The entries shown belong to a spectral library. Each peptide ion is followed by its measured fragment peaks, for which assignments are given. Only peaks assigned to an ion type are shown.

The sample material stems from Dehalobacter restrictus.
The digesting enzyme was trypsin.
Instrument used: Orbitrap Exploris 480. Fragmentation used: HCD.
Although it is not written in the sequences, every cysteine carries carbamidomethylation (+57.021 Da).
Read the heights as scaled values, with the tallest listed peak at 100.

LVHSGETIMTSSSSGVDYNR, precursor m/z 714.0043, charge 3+
110.0713 29 immonium H
175.1190 56 y1
185.1649 9 a2
215.0854 13 int. MT-H2O
233.0953 11 int. MT
289.1614 11 y2
350.2184 27 b3
452.2251 65 y3
526.2667 10 b10-H2O++
535.2708 11 b10++
567.2520 62 y4
623.3160 20 b6
666.3194 29 y5
706.3534 47 b7-H2O
723.3411 100 y6
724.3582 88 b7
810.3732 86 y7
819.4347 58 b8-H2O
837.4468 76 b8
897.4059 81 y8
968.4890 42 b9
984.4369 59 y9
1051.5308 10 b10-H2O
1071.4694 51 y10
1172.5182 39 y11
Match probability: 0.99

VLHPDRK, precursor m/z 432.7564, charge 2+
110.0712 76 immonium H
112.0868 2 immonium R-NH3
129.1022 7 y1-H2O
130.0864 2 y1-NH3
147.1127 3 y1
185.1649 19 a2
213.1598 3 b2
223.1555 3 int. LH-CO
235.1190 2 int. HP
251.1507 11 int. LH
258.1505 2 y4++
303.2140 10 y2
317.6744 4 y5-H2O++
326.6800 44 y5++
332.2082 7 b3-H2O
350.2187 22 b3
369.1877 3 int. PDR
383.2237 4 y6++
418.2406 3 y3
497.2841 4 y4-H2O
498.2654 4 y4-NH3
515.2933 100 y4
634.3376 2 y5-H2O
652.3520 26 y5
765.4388 2 y6
Match probability: 0.99

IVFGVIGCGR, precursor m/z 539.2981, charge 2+
120.0807 22 immonium F
158.0925 2 y1-NH3
175.1189 5 y1
177.1022 2 int. FG-CO
185.1647 67 a2
205.0972 9 int. FG
213.1598 30 b2
219.1493 3 int. VF-CO
232.1406 2 y2
247.1442 3 int. VF
270.1816 2 int. GVI
304.1657 14 int. VFG
375.1444 2 y3-NH3
389.2546 4 a4
392.1706 3 y3
403.2332 2 int. VFGV
417.2494 6 b4
432.1658 4 y4-NH3
449.1923 34 y4
545.2500 4 y5-NH3
562.2761 50 y5
661.3442 11 y6
718.3656 50 y7
848.4075 3 y8-NH3
865.4338 100 y8
964.5026 9 y9
Match probability: 0.99